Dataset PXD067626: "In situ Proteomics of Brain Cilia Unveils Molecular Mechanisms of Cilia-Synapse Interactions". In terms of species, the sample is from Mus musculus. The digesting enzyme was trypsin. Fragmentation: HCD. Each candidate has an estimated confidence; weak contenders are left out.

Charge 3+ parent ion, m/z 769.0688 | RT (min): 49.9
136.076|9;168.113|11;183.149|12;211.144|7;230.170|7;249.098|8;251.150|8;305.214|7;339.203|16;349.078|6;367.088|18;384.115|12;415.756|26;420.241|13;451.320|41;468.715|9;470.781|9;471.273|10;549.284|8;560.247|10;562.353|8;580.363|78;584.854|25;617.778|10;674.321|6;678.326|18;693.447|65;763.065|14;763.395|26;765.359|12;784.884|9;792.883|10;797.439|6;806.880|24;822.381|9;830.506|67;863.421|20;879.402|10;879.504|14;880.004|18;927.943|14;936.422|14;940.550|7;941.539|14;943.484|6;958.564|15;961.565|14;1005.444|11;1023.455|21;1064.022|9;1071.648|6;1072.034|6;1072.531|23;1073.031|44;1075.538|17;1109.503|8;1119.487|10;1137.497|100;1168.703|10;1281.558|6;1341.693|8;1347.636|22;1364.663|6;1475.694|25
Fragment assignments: 183.149 (internal-PL-CO), 211.144 (internal-PL), 251.150 (internal-HL), 305.214 (intact tag), 339.203 (internal-PLQ), 415.756 (y4²⁺), 420.241 (b1), 451.320 (y1), 470.781 (y5-H2O²⁺), 471.273 (y5-NH3²⁺), 549.284 (b2), 562.353 (y2-H2O), 580.363 (y2), 584.854 (y7²⁺), 678.326 (b3), 693.447 (y3), 763.065 (p-H2O³⁺), 763.395 (p-NH3³⁺), 765.359 (b4), 806.880 (b13²⁺), 822.381 (b5), 830.506 (y4), 863.421 (b14²⁺), 879.402 (b6), 927.943 (b15²⁺), 936.422 (b7), 940.550 (y5-H2O), 941.539 (y5-NH3), 943.484 (y15²⁺), 958.564 (y5), 1005.444 (b8-H2O), 1023.455 (b8), 1071.648 (y6), 1109.503 (a9), 1119.487 (b9-H2O), 1137.497 (b9), 1168.703 (y7), 1347.636 (b11), 1475.694 (b12)
Plausible peptides:
1) (+304.21)-DEESGGGSNPLQHLEK(+304.21): very strong
Molecular formula: C85[13C]14H159N23[15N]4O35; Precursor error: +0.1 ppm; Explained intensity: 74%; From protein: Coatomer subunit gamma-1 (Copg1, Q9QZE5); Protein's organism: Mus musculus; Precursor neutral mass: 2304.185 Da